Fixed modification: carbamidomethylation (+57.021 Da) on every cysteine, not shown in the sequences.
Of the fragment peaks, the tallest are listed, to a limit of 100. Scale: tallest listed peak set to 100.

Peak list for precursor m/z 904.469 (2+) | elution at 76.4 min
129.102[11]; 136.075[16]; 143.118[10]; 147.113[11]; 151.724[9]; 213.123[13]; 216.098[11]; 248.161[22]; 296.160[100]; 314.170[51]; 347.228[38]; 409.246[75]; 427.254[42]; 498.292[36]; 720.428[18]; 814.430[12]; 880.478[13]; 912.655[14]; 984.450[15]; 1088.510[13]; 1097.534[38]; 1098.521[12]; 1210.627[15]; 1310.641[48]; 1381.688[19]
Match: [+27.9949]-AITIASQTNCPLYVTK
ID confidence: very likely, 90%
Alternative assignments: n/a
Modified residues: formylation on the N-terminus
From protein: Dihydropyrimidinase-related protein 3 (DPYSL3, Q14195)
Residues: 239-254
Organism: Homo sapiens
Observed mass: 1806.923 Da
Order taken from the database: A1-I2, S6-T8, N9-C10, P11-Y13
Peak identities: 147.113 [y1]; 248.161 [y2]; 347.228 [y3]; 720.428 [y6]; 1310.641 [y11]; 1381.688 [y12]; 213.123 [b2]; 314.170 [b3]; 427.254 [b4]; 498.292 [b5]; 814.430 [b8]; 1088.510 [b10]; 129.102 [y1-H2O]; 296.160 [b3-H2O]; 409.246 [b4-H2O]; 216.098 [int(SQ)]; 136.075 [imm Y]

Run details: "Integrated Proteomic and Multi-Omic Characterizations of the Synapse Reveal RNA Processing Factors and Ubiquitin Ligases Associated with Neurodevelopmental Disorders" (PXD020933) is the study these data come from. Species listed for the study: Homo sapiens and Mus musculus. Recorded for this sample: material: fetal cortex; time: third trimester; extract: postsynaptic density fraction. Proteins were cut into peptides with trypsin. Setup: Q Exactive, HCD.